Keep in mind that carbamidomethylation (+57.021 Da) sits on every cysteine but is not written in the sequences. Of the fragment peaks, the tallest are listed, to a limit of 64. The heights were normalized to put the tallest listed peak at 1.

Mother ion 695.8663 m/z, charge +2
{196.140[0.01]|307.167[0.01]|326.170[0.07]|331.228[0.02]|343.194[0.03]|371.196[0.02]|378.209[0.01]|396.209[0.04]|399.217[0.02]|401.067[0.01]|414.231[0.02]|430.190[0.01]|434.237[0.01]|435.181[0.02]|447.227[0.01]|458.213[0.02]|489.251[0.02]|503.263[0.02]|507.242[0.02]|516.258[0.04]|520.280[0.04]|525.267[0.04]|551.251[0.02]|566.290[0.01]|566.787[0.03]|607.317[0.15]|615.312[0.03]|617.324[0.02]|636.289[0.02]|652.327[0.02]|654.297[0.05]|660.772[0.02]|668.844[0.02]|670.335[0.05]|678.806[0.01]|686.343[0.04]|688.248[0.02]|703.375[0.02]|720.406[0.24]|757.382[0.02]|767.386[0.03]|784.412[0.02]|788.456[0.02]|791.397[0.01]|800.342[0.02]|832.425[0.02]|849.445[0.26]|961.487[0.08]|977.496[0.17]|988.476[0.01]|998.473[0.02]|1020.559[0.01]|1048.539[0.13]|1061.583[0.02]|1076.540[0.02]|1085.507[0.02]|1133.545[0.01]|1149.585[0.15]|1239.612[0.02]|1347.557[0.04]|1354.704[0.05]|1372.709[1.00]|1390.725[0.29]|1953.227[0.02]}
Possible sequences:
1. QLTAQELSTMIR: 99%
Intensity explained: 50%; Bonds covered: 7 of 11; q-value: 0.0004; Organism: Periconia digitata; Precursor neutral mass: 1389.718 Da; Termini: one end was not made by the enzyme; Order not shown by the fragments: Q1-L2, T9-R12
Matched peaks:
m/z 326.170: b3-17
m/z 343.194: b3
m/z 414.231: b4
m/z 430.190: internal TAQE
m/z 489.251: y8(2+)
m/z 503.263: y4-17
m/z 516.258: y9-17(2+)
m/z 520.280: y4
m/z 525.267: b5-17
m/z 566.290: y10-18(2+)
m/z 566.787: y10-17(2+)
m/z 607.317: y5
m/z 654.297: b6-17
m/z 703.375: y6-17
m/z 720.406: y6
m/z 767.386: b7-17
m/z 784.412: b7
m/z 832.425: y7-17
m/z 849.445: y7
m/z 977.496: y8
m/z 1048.539: y9
m/z 1085.507: b10-18
m/z 1149.585: y10
m/z 1390.725: precursor

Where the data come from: The material is from Periconia digitata. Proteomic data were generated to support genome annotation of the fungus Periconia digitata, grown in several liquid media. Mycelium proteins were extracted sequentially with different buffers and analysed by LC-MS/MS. Experimental condition: strain: Y3 (CNCM I-4278); material: mycelium. The sample was digested using trypsin. The mass spectrometer was timsTOF Pro.